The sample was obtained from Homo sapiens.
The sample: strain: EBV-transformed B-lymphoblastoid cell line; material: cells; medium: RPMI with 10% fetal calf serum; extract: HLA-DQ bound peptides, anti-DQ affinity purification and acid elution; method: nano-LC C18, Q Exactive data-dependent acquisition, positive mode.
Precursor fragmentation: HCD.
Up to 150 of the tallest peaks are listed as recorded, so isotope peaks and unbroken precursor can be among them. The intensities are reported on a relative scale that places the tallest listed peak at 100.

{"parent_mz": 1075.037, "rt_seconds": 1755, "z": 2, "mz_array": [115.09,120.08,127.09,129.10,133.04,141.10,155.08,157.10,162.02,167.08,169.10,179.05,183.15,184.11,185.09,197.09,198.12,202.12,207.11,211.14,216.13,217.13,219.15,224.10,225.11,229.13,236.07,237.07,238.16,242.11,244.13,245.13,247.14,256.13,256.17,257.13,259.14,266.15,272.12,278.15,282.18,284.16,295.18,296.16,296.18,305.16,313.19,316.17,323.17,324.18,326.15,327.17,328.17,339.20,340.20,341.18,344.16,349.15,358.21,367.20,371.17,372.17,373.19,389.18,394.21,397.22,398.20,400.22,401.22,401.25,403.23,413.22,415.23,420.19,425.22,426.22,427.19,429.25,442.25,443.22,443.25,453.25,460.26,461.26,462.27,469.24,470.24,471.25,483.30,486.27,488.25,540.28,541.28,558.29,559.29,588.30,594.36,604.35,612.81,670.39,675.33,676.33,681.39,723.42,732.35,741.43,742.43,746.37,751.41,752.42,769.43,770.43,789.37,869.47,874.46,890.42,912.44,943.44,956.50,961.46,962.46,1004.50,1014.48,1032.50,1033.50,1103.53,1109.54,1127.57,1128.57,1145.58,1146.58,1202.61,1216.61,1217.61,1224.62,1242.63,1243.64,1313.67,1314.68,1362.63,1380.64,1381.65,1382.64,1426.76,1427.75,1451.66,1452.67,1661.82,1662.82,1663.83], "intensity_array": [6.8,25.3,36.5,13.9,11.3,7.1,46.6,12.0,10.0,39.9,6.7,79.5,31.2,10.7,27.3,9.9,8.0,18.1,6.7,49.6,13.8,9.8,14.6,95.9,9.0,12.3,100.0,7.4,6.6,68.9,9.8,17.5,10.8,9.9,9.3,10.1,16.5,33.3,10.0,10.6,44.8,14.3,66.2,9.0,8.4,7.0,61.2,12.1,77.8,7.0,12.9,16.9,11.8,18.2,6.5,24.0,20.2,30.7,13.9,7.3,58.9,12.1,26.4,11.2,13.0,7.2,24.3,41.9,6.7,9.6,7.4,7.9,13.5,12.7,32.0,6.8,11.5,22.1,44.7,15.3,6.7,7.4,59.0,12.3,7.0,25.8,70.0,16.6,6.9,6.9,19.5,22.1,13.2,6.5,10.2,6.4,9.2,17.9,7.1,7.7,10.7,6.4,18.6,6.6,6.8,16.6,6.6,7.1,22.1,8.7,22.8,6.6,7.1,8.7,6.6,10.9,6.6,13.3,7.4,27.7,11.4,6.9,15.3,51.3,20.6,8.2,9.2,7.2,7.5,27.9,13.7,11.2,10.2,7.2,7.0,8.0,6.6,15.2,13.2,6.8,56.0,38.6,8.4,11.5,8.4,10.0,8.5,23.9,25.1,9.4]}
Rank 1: GPSVFPLAPSSKSTSGGTAALGC(cam) (prob. 99%)
Formula: C92H149N25O32S
Measured neutral mass: 2148.059 Da
Assigned peaks: 120.08: Imm-F, 127.09: a2, 133.04: Imm-C(cam), 155.08: b2, 179.05: y1, 224.10: b3-H2O, 225.11: b3-H2O iso1, 236.07: y2, 237.07: y2 iso1, 242.11: b3, 244.13: TAA internal, 256.13: APS internal, 256.17: AAL internal, 266.15: PSV-H2O internal, 272.12: PSS internal, 282.18: PLA internal, 284.16: PSV internal, 313.19: a4, 323.17: b4-H2O, 324.18: b4-H2O iso1, 341.18: b4, 349.15: y3, 358.21: FPL internal, 400.22: PSSK internal, 401.22: PSSK internal iso1, 420.19: y4, 429.25: FPLA internal, 460.26: a5, 461.26: a5 iso1, 470.24: b5-H2O, 471.25: b5-H2O iso1, 488.25: b5, 588.30: PSSKST internal, 741.43: a8, 742.43: a8 iso1, 751.41: b8-H2O, 752.42: b8-H2O iso1, 769.43: b8, 770.43: b8 iso1, 1109.54: y12, 1362.63: y15-H2O, 1380.64: y15, 1381.65: y15 iso1, 1382.64: y15 iso2, 1661.82: y18, 1662.82: y18 iso1, 1663.83: y18 iso2